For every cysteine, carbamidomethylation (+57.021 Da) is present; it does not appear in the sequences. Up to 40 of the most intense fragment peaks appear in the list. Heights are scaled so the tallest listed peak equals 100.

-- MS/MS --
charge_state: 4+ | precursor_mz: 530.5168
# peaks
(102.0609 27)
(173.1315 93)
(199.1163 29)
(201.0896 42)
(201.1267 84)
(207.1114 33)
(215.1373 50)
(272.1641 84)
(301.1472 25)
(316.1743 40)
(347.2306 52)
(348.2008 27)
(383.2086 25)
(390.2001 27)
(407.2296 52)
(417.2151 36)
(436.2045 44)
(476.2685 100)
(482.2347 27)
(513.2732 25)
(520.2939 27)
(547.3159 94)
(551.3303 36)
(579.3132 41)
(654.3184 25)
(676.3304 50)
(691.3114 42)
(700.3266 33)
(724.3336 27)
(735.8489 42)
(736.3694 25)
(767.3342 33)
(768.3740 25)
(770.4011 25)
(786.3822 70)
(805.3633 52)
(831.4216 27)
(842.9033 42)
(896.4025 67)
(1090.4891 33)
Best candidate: SLAYLTAATHGLDEEAESLK, 0.90
Modifications: none | Calculated monoisotopic mass: 2118.0481 Da | Intensity explained: 40% | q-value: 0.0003 | Protein match: Coatomer subunit alpha (COPA, P53621) | Position in protein: 756-775 | Taxon: Homo sapiens | Measured neutral mass: 2118.038 Da | Stretches of unproven order: S1-L2, Y4-L5, A8-E15, S18-K20
Fragment matches: 173.1315: a(2); 201.1267: b(2); 272.1641: b(3); 347.2306: y(3); 417.2151: b(4)-H2O; 476.2685: y(4); 547.3159: y(5); 700.3266: y(13)++; 735.8489: y(14)++; 786.3822: y(15)++

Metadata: The analysed material came from Homo sapiens. Recorded for this sample: strain: induced pluripotent stem cell line 606A1, passage 46; material: cell lysate. enzyme=trypsin. Data were collected on TripleTOF 5600.